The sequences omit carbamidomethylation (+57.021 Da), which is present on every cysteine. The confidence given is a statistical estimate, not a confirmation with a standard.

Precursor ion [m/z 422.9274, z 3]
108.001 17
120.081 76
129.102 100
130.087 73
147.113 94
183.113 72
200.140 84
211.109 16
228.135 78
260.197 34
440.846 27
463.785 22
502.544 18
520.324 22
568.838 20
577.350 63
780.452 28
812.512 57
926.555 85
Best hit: LNLNWRPILK (99%)
PTMs: none
Precursor error: -0.4 ppm
Backbone bonds with an ion: 6 of 9
Observed mass: 1265.760 Da
Order not fixed by the main ion series: W5-I8
What each peak is:
y1-H2O	129.102
y1	147.113
y7	926.555
a2	200.140
b2	228.135
y1-NH3	130.087
y9²⁺	577.350
y6	812.512
y2	260.197
y8²⁺	520.324
y7²⁺	463.785
y9-NH3²⁺	568.838
b2-NH3	211.109

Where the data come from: Digestion: trypsin. What were the spectra measured on? Q Exactive.